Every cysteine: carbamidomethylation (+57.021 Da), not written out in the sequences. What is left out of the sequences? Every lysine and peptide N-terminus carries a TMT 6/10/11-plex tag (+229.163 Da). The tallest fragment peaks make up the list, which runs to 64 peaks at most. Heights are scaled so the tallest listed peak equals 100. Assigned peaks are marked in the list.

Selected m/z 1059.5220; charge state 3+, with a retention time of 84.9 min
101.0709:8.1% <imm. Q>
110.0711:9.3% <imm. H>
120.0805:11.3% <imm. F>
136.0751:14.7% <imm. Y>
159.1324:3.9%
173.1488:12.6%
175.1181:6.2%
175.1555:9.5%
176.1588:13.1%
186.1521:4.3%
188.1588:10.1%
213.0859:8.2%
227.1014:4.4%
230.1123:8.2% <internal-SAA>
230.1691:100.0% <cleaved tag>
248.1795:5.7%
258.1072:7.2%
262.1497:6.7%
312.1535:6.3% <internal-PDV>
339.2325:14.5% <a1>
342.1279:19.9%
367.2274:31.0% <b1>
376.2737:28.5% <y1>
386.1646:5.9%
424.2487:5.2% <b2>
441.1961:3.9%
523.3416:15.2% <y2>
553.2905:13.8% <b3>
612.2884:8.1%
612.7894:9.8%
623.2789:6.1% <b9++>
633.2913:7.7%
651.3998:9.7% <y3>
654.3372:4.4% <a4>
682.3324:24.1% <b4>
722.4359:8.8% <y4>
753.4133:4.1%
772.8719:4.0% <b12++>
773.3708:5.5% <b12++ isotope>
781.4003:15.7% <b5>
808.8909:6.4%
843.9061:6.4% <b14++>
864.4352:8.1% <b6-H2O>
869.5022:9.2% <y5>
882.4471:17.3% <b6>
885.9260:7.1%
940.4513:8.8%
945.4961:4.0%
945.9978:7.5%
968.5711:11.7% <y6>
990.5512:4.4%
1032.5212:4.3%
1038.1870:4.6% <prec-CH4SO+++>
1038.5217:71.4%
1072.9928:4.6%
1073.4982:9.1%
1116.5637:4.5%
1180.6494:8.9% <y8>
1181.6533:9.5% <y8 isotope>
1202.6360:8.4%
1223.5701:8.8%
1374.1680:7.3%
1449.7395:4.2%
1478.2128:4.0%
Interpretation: HGEEVTPEDVLSAAM[+15.9949]YPDVFAQFK + a sodium ion in place of a proton (+21.982 Da) (site open)
Certainty: 90%

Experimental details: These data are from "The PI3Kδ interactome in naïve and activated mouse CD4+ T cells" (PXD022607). Sample species: Mus musculus. The sample: material: CD4+ T cell blasts; extract: streptavidin affinity purification; mixed: p110δ-AviTag vs control pull-down, unstimulated vs TCR-stimulated. The proteins had been digested by trypsin. The instrument was Q Exactive Plus, and the fragmentation method was HCD.